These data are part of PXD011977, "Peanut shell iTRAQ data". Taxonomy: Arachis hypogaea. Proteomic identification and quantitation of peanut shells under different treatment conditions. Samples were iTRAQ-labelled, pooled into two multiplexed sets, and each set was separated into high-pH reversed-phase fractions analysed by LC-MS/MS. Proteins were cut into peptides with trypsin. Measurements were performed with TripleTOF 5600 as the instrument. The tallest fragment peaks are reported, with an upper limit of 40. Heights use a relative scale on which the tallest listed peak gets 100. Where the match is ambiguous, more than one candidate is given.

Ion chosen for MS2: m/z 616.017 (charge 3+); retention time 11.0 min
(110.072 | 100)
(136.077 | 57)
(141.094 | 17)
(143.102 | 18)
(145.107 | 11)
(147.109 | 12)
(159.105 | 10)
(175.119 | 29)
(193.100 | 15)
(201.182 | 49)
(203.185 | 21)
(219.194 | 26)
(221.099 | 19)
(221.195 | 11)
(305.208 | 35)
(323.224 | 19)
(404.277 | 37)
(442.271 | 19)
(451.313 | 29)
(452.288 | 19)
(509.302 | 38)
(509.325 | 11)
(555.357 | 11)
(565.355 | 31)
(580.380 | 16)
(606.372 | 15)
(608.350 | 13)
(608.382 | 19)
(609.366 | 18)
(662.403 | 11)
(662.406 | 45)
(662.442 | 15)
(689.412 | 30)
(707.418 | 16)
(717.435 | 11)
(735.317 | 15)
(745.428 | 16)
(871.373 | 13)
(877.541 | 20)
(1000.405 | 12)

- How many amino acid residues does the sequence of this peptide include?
  12 residues in total.

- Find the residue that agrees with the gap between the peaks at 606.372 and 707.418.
  The distance between the peaks is 101.046, which fits the residue mass of threonine (T), 101.048.

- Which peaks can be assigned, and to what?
  y1 451.313
y2 565.355
y3 662.406
b1 404.277
b3 606.372
b4 707.418
b4-H2O 689.412
imm. Y 136.077
tag ion 305.208

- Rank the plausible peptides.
  (itraq8)-VTTTIGYGSPNK(itraq8)
ID confidence: high

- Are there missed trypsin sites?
  Missed sites: 0.

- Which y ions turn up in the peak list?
  y1, y2 and y3.